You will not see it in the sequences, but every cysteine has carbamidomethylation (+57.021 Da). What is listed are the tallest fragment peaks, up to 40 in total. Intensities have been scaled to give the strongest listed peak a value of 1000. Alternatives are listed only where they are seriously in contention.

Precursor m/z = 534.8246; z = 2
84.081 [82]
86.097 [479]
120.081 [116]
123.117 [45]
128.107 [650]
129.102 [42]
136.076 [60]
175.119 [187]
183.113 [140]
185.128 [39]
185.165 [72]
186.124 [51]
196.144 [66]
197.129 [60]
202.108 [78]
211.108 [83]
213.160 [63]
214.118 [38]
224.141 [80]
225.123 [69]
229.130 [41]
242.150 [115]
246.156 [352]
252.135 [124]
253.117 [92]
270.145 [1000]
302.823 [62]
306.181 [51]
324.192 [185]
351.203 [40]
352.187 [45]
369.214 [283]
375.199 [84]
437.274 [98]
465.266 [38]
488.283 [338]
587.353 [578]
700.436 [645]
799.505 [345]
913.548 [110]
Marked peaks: immonium L/I at 86.10; a1 at 128.11; y1 at 175.12; internal VL-CO at 185.17; internal NV-CO at 186.12; internal VL at 213.16; internal NV at 214.12; y2-NH3 at 229.13; a2 at 242.15; y2 at 246.16; b2-H2O at 252.14; b2-NH3 at 253.12; b2 at 270.15; b3-H2O at 351.20; b3-NH3 at 352.19; b3 at 369.21; y3 at 375.20; y4 at 488.28; y5 at 587.35; y6 at 700.44; y7 at 799.51; y8 at 913.55
Putative peptide: (ac)-INVLVLEAR
Confidence in the match: more likely than not
Alternatives: nothing close

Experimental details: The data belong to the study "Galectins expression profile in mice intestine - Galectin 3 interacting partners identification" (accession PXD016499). Origin (species): Mus musculus. Conditions of this sample: strain: C57BL/6; material: jejunum enterocytes. The enzyme used for digestion was trypsin. MS2 fragmentation method: HCD.